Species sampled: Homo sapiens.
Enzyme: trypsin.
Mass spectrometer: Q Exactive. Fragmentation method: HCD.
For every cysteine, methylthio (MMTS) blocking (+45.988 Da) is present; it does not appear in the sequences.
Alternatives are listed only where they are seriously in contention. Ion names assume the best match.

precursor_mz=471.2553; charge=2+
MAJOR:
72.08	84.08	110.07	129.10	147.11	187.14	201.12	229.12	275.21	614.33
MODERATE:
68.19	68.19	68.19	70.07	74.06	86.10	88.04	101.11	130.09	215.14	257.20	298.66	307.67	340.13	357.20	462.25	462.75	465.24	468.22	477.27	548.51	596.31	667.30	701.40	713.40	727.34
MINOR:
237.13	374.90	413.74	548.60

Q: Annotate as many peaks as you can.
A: 147.11 y1 +K, 275.21 y2 +K, 477.27 y4 +SN(deam), 614.33 y5 +H, 307.67 y5^2, 713.40 y6 +V, 357.20 y6^2, 413.74 y7^2 +L, 229.12 b2 +DL, 465.24 b4 +VH, 667.30 b6 +SN(deam), 129.10 y1-H2O, 130.09 y1-NH3, 257.20 y2-H2O, 596.31 y5-H2O, 298.66 y5-H2O^2, 88.04 a1, 201.12 a2, 462.25 parent-H2O^2, 462.75 parent-NH3^2, 237.13 VH internal, 340.13 HSN(deam) internal, 468.22 HSN(deam)K internal, 72.08 immonium V, 84.08 immonium K-NH3, 86.10 immonium L/I, 101.11 immonium K, 110.07 immonium H

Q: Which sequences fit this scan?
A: DLVHSN(deam)KK [0.99]

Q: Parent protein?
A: Thyroid hormone receptor-associated protein 3 (THRAP3, Q9Y2W1), residues 596 to 603.